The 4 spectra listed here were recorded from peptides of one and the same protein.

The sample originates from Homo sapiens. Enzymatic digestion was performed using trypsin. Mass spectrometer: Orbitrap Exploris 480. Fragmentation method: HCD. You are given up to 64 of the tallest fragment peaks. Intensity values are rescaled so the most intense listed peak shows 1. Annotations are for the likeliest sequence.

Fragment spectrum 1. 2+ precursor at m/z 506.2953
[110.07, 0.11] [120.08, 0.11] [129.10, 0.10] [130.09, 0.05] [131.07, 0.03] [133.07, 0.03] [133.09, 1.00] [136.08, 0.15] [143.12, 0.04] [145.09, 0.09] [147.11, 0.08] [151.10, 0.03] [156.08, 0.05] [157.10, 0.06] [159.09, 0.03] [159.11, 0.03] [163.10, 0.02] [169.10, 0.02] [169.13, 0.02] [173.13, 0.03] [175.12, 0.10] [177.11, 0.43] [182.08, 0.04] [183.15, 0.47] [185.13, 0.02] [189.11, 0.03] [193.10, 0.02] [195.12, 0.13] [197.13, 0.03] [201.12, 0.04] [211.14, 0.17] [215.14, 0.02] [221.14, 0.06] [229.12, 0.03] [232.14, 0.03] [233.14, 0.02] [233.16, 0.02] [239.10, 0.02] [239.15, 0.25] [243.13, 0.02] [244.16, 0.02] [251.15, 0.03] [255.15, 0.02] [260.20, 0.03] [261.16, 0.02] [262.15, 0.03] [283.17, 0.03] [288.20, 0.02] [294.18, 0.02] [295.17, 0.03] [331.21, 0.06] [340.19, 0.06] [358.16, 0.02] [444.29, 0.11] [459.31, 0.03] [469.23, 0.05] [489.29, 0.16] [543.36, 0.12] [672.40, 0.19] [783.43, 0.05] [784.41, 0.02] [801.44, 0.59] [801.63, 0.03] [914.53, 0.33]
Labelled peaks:
mz,ion
175.12,y1 +R
232.14,y2 +G
331.21,y3 +V
444.29,y4 +I
543.36,y5 +V
672.40,y6 +E
801.44,y7 +E
914.53,y8 +L
211.14,b2 +PL
340.19,b3 +E
469.23,b4 +E
783.43,y7-H2O
183.15,a2
358.16,int(EEV)
Candidates, best first: {"PLEEVIVGR": "near certain"}

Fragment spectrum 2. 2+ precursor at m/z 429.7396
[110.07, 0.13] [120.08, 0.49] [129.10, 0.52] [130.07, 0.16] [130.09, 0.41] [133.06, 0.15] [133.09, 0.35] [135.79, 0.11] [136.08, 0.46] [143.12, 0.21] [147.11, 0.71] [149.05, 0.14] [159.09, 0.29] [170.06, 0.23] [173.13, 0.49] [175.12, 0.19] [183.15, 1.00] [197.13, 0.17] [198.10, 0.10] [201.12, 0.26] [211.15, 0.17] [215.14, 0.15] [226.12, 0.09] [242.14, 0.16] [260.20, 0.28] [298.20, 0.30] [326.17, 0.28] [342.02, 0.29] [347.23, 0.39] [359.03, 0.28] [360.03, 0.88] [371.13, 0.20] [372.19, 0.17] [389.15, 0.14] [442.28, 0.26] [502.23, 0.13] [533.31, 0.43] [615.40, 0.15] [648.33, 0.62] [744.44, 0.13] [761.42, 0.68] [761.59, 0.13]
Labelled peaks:
mz,ion
147.11,y1 +K
260.20,y2 +L
347.23,y3 +S
533.31,y4 +W
648.33,y5 +D
761.42,y6 +I
211.15,b2 +PI
326.17,b3 +D
129.10,y1-H2O
130.09,y1-NH3
183.15,a2
173.13,int(SL-CO)
201.12,int(SL)
371.13,int(DWS-H2O)
389.15,int(DWS)
502.23,int(IDWS)
159.09,W immonium
Candidates, best first: {"PIDWSLK": "near certain"}

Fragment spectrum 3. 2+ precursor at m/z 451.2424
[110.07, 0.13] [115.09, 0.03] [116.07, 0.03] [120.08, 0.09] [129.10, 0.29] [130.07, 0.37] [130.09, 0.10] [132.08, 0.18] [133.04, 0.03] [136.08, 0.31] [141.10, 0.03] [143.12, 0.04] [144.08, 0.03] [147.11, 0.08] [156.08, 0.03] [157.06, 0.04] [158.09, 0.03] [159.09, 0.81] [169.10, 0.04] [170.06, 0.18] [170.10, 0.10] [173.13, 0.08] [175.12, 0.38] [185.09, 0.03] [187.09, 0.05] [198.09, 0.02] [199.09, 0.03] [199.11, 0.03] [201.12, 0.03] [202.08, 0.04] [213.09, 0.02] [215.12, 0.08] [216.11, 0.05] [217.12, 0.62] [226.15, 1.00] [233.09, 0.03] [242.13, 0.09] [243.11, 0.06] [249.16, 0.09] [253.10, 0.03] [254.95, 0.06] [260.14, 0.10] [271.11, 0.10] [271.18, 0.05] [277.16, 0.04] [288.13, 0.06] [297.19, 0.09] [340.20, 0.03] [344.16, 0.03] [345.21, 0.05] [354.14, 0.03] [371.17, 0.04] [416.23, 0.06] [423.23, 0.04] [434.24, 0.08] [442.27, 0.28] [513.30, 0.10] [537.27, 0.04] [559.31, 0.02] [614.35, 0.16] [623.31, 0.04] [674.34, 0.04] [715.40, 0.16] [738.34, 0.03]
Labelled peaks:
mz,ion
217.12,y2 +PT
345.21,y3 +K
442.27,y4 +P
513.30,y5 +A
614.35,y6 +T
715.40,y7 +T
288.13,b2 +WT
199.11,y2-H2O
371.17,b3-H2O
260.14,a2
297.19,int(APK)
159.09,W immonium
Candidates, best first: {"WTTAPKPT": "near certain"}

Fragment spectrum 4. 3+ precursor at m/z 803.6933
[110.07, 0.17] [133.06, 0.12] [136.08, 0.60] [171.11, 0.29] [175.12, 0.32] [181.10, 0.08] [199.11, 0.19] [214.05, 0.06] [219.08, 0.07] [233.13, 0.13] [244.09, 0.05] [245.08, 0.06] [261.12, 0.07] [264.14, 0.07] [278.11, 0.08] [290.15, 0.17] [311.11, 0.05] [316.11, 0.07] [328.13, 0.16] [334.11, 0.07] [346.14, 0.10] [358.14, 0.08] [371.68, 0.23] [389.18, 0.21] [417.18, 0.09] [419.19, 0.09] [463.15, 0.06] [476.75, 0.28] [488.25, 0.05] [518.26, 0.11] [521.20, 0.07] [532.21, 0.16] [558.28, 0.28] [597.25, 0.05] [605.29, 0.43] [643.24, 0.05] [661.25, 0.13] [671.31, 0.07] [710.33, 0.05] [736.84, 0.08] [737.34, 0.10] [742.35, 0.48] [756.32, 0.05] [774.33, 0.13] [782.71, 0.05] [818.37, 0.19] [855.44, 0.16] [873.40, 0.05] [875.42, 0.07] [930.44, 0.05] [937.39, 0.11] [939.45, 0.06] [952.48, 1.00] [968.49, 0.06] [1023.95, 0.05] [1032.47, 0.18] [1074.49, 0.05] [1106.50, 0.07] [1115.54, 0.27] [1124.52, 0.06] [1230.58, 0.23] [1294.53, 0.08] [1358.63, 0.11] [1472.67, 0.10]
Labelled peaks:
mz,ion
175.12,y1 +R
290.15,y2 +D
419.19,y3 +E
518.26,y4 +V
605.29,y5 +S
742.35,y6 +H
371.68,y6++
855.44,y7 +I
952.48,y8 +P
476.75,y8++
1115.54,y9 +Y
558.28,y9++
1230.58,y10 +D
1358.63,y11 +Q
1472.67,y12 +N
736.84,y12++
818.37,y13++ +Y
939.45,y15++ +EL
1032.47,y17++ +AD
199.11,b2 +PT
346.14,b3 +M[+15.9949]
417.18,b4 +A
532.21,b5 +D
661.25,b6 +E
774.33,b7 +L
937.39,b8 +Y
1294.53,b11 +NQD
671.31,y11-NH3++
930.44,y15-H2O++
1023.95,y17-NH3++
181.10,b2-H2O
328.13,b3-H2O
597.25,b6-CH4SO
643.24,b6-H2O
710.33,b7-CH4SO
756.32,b7-H2O
873.40,b8-CH4SO
171.11,a2
389.18,a4
219.08,int(M[+15.9949]A)
233.13,int(YP-CO)
244.09,int(QD)
245.08,int(DE)
261.12,int(YP)
278.11,int(YN)
316.11,int(ADE)
334.11,int(M[+15.9949]AD)
358.14,int(NQD)
463.15,int(M[+15.9949]ADE)
521.20,int(YNQD)
110.07,H immonium
136.08,Y immonium
737.34,y12++ 13C
Candidates, best first: {"PTM[+15.9949]ADELYNQDYPIHSVEDR": "near certain"}

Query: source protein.
Glycine amidinotransferase, mitochondrial (GATM, P50440).

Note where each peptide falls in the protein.
PLEEVIVGR (74-82), PIDWSLK (146-152), WTTAPKPT (210-217), PTMADELYNQDYPIHSVEDR (216-235).

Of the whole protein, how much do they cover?
In residues: 42 of 423, or 10%.